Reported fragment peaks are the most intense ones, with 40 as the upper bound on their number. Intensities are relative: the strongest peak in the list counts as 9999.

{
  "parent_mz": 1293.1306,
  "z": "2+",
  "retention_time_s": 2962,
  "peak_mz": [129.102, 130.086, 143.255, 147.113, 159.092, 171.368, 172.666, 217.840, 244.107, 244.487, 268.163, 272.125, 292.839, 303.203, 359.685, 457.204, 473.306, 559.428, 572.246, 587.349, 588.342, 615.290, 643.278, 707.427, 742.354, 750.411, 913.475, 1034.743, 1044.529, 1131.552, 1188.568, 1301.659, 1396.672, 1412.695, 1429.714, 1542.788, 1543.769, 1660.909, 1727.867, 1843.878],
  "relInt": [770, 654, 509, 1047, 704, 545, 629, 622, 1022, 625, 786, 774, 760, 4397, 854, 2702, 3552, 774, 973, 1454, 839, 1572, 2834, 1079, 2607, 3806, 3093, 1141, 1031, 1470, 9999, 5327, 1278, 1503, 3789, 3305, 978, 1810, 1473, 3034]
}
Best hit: AAEQGWVDGQLQLGSMYYNGIGVK picked at isotope +1
Confidence in the match: 0.90
Bonds covered: 17 of 23
Matched peaks: 129.102 y1-H2O+; 130.086 y1-NH3+; 147.113 y1+; 159.092 imm(W); 244.107 GW internal; 272.125 b3+; 303.203 y3+; 457.204 b5+; 473.306 y5+; 587.349 y6+; 615.290 a6+; 643.278 b6+; 742.354 b7+; 750.411 y7+; 913.475 y8+; 1044.529 y9+; 1131.552 y10+; 1188.568 y11+; 1301.659 y12+; 1396.672 b13+; 1412.695 y13-NH3+; 1429.714 y13+; 1542.788 y14+; 1727.867 y16+

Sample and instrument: The specimen is from Homo sapiens. Digested with trypsin. Fragmented by HCD.